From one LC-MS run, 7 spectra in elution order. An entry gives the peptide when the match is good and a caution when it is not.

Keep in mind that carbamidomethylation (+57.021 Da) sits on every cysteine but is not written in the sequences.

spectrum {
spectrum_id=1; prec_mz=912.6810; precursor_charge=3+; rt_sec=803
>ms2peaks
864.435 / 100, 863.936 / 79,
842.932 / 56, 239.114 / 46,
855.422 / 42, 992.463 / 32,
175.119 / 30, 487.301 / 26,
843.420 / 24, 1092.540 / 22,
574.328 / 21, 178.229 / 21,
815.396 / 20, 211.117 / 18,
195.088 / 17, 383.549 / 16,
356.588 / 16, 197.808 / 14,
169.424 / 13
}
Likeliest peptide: HTPNTS[+79.9663]DNEGS[+79.9663]DTEVCGSNSPSKR - long shot, 15%; or HTPNTS[+79.9663]DNEGSDT[+79.9663]EVCGSNSPSKR - long shot, 10%; or HTPNTSDNEGS[+79.9663]DT[+79.9663]EVCGSNSPSKR - long shot, 5%; or HTPNT[+79.9663]S[+79.9663]DNEGSDTEVCGSNSPSKR - long shot, 5%
Positional isomers that this scan does not fully resolve.
Peak identities for the leading candidate:
- b2, 239.114
- y9, 992.463
- y1, 175.119
- y4, 487.301
- y5, 574.328
- y8-NH3, 815.396
- a2, 211.117

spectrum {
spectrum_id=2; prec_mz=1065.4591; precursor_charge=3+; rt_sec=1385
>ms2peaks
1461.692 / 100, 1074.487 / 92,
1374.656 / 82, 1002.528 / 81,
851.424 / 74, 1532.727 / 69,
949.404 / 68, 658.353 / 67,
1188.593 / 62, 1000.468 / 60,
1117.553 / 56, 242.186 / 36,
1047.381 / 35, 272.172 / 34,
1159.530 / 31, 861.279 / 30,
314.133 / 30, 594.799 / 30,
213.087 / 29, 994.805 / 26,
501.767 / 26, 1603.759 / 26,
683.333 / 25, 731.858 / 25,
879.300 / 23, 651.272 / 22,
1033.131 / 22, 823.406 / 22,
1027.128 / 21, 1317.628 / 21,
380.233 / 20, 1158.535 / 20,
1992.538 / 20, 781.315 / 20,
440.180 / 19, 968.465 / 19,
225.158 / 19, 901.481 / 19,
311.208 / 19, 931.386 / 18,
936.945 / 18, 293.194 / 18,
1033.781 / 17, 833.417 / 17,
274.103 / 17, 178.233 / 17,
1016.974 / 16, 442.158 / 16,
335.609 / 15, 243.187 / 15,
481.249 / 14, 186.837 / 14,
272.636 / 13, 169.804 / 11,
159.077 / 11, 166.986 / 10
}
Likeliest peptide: KLS[+79.9663]SSES[+79.9663]PAPDTGSSAASGEADTSRPGTQQK - long shot, 25%; or KLS[+79.9663]SS[+79.9663]ESPAPDTGSSAASGEADTSRPGTQQK - long shot, 20%; or KLS[+79.9663]S[+79.9663]SESPAPDTGSSAASGEADTSRPGTQQK - long shot, 15%; or KLSSS[+79.9663]ES[+79.9663]PAPDTGSSAASGEADTSRPGTQQK - long shot, 15%
Positional isomers that this scan does not fully resolve.
Peak identities for the leading candidate:
- y14, 1461.692
- y22 2+, 1074.487
- y13, 1374.656
- y9, 1002.528
- y15, 1532.727
- b9-H3PO4, 949.404
- y6, 658.353
- y11, 1188.593
- y10, 1117.553
- b2, 242.186
- b9, 1047.381
- b7-H2O, 861.279
- PDT internal, 314.133
- y11 2+, 594.799
- PD internal, 213.087
- y9 2+, 501.767
- y16, 1603.759
- b7, 879.300
- y12, 1317.628
- y24 2+, 1158.535
- b7-H3PO4, 781.315
- y20 2+, 968.465
- b2-NH3, 225.158
- y8, 901.481
- b3-H3PO4, 311.208
- DTG internal, 274.103
- y21-H2O 2+, 1016.974
- y5-NH3 2+, 272.636
- TG internal, 159.077

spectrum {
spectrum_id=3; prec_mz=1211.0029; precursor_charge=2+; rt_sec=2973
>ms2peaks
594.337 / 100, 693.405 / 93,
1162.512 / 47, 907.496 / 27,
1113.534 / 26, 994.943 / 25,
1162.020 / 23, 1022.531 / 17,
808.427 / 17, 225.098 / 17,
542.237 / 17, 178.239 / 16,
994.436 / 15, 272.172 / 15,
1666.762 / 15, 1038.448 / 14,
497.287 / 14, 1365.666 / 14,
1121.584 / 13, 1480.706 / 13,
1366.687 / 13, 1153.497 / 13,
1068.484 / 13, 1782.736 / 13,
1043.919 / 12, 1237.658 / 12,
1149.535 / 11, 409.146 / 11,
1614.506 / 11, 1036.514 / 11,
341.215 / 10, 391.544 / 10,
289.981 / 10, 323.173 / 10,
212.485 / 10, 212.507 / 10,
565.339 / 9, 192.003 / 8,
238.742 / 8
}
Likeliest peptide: TFSHS[+79.9663]DGEDEDVDVDVPGPAPR - likely, 70%; or TFS[+79.9663]HSDGEDEDVDVDVPGPAPR - long shot, 20%; or T[+79.9663]FSHSDGEDEDVDVDVPGPAPR - long shot, 10%
Positional isomers that this scan does not fully resolve.
Protein: High affinity cAMP-specific and IBMX-insensitive 3',5'-cyclic phosphodiesterase 8A (Pde8a, O88502)
Position in protein: 14-35
Peak identities for the leading candidate:
- y6, 594.337
- y7, 693.405
- parent-H3PO4 2+ isotope, 1162.512
- y9, 907.496
- y19-H3PO4 2+ isotope, 994.943
- parent-H3PO4 2+, 1162.020
- y10, 1022.531
- y8, 808.427
- SH internal, 225.098
- b5-H3PO4, 542.237
- y19-H3PO4 2+, 994.436
- y2, 272.172
- y16, 1666.762
- y5, 497.287
- y13, 1365.666
- y11, 1121.584
- y14, 1480.706
- PGPA internal, 323.173

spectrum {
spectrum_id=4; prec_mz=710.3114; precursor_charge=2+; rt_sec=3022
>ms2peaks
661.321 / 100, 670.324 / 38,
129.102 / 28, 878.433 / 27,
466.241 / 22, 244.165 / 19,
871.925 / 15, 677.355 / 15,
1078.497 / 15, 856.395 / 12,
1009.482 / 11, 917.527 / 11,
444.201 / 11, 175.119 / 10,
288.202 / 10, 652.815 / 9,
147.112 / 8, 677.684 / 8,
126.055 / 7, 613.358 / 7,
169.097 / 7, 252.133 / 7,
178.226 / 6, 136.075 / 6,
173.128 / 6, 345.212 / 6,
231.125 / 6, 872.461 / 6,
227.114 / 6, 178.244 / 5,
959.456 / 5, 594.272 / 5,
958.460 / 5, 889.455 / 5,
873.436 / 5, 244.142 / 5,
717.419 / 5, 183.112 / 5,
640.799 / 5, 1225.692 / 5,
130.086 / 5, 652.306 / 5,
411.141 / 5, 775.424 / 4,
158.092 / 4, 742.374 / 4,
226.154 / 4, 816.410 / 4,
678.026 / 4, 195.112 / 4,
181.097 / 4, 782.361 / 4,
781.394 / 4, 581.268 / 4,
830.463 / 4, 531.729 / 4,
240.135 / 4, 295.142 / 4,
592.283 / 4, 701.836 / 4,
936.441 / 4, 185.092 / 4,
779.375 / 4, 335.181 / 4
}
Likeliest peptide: SRS[+79.9663]MPSLDFSGR - near certain, 99%
Calculated monoisotopic mass: 1418.6014 Da
Backbone bonds with an ion: 7 of 11
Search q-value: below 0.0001
Protein: Sorbin and SH3 domain-containing protein 1 (Sorbs1, Q62417)
Position in protein: 692-703
Peak identities:
- parent-H3PO4 2+, 661.321
- y8, 878.433
- y4, 466.241
- y10-H3PO4, 1078.497
- b8-H3PO4, 856.395
- y9, 1009.482
- b4-H3PO4, 444.201
- y1, 175.119
- b2-NH3, 227.114
- b2, 244.142
- b3, 411.141
- y1-NH3, 158.092
- y7, 781.394
- y5, 581.268

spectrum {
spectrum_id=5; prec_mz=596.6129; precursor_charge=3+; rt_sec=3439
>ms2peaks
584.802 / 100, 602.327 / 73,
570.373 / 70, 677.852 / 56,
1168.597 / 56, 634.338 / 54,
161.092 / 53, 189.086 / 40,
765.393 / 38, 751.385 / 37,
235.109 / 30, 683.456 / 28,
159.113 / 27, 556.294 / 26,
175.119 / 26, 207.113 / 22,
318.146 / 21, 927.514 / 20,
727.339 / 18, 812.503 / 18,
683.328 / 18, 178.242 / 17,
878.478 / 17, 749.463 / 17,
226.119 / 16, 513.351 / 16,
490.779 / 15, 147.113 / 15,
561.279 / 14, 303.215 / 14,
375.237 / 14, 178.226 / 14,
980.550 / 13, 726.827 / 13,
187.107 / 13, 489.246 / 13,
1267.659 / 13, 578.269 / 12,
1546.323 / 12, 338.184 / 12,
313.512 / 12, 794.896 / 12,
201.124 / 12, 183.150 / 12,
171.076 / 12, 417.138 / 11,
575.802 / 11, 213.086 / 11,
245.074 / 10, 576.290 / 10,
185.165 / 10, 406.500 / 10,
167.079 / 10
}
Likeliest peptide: TSFSVGS[+79.9663]DDELGPIRK - near certain, 99%
Calculated monoisotopic mass: 1786.8139 Da
Backbone bonds with an ion: 10 of 15
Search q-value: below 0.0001
Protein: Rho GTPase-activating protein 35 (Arhgap35, Q91YM2)
Position in protein: 1173-1188
Peak identities:
- y11-H3PO4 2+, 584.802
- y5, 570.373
- y13-H3PO4 2+, 677.852
- y11-H3PO4, 1168.597
- y12-H3PO4 2+, 634.338
- a2, 161.092
- b2, 189.086
- y14-H3PO4 2+, 751.385
- SF internal, 235.109
- y6, 683.456
- SV-CO internal, 159.113
- y10-H3PO4 2+, 556.294
- SF-CO internal, 207.113
- b3-H2O, 318.146
- y8, 927.514
- y7, 812.503
- y12 2+, 683.328
- y4, 513.351
- y1, 147.113
- y2, 303.215
- y13 2+, 726.827
- SV internal, 187.107
- y12-H3PO4, 1267.659
- y15-H3PO4 2+, 794.896
- b2-H2O, 171.076

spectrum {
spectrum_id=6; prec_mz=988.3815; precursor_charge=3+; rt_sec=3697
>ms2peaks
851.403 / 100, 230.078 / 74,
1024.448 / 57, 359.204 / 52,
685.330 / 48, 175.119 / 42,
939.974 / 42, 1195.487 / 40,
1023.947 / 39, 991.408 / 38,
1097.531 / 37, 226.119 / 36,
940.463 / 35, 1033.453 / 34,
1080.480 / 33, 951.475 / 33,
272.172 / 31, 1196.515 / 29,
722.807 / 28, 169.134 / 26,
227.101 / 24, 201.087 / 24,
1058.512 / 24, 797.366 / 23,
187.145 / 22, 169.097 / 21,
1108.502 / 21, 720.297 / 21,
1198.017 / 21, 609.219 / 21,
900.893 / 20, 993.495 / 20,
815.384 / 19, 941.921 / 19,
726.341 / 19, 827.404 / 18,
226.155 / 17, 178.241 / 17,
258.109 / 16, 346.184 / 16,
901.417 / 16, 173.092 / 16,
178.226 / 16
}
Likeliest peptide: DNYDTIYTGCDMDRLT[+79.9663]PS[+79.9663]PNDSPR - toss-up, 50%; or DNYDTIY[+79.9663]TGCDMDRLTPS[+79.9663]PNDSPR - long shot, 25%; or DNYDTIYT[+79.9663]GCDMDRLTPS[+79.9663]PNDSPR - long shot, 10%
Positional isomers that this scan does not fully resolve.
Protein: T-box brain protein 1 (Tbr1, Q64336)
Position in protein: 393-416
Peak identities for the leading candidate:
- y8-H3PO4, 851.403
- b2, 230.078
- y3, 359.204
- y6, 685.330
- y1, 175.119
- y2, 272.172
- b5, 609.219

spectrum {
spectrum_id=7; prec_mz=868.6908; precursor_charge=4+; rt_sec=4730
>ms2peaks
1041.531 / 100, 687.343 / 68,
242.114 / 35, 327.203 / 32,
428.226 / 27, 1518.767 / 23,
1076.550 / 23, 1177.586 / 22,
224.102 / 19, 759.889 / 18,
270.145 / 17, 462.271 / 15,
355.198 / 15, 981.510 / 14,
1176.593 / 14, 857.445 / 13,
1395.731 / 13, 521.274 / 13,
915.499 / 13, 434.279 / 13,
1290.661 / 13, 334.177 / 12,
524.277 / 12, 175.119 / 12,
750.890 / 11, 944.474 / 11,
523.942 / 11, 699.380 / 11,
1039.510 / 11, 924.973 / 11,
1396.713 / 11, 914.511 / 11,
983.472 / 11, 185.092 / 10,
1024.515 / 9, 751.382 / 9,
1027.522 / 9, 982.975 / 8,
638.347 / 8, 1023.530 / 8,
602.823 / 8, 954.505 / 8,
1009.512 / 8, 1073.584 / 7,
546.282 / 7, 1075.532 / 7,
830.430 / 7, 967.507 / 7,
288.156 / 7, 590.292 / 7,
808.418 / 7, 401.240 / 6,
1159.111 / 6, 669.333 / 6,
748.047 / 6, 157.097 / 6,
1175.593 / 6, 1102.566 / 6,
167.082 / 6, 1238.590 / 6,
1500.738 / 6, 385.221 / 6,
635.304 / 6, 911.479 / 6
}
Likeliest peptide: RLNNLS[+79.9663]PASHLASSSPPPGLPSGLPSGLPSGSPSR - toss-up, 45%; or RLNNLSPASHLASSS[+79.9663]PPPGLPSGLPSGLPSGSPSR - long shot, 5%
Positional isomers that this scan does not fully resolve.
Peak identities for the leading candidate:
- y11, 1041.531
- y7, 687.343
- PSG internal, 242.114
- y4-H2O, 428.226
- PSG-H2O internal, 224.102
- PPPGL internal, 462.271
- GLPS internal, 355.198
- y9, 857.445
- y15, 1395.731
- y11 2+, 521.274
- y28-NH3 2+, 1290.661
- y1, 175.119
- y10, 944.474
- y11-NH3, 1024.515
- y11-H2O, 1023.530
- b31 3+, 1009.512
- y6, 590.292
- y7-H2O, 669.333

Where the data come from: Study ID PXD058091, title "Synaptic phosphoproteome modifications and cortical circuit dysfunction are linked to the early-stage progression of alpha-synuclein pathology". Sample: Mus musculus. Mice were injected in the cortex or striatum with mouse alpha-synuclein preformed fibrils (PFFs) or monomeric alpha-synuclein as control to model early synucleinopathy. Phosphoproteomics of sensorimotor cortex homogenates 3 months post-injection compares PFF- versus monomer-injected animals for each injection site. Sample details: strain: C57; material: sensorimotor cortex homogenate; treatment: monomeric alpha-synuclein (control); time: 3 months post-injection; extract: phosphopeptide enrichment (PolyMAC). Peptides were generated by digestion with trypsin. Peptides were fragmented with HCD and the spectra were recorded on Orbitrap Fusion Lumos.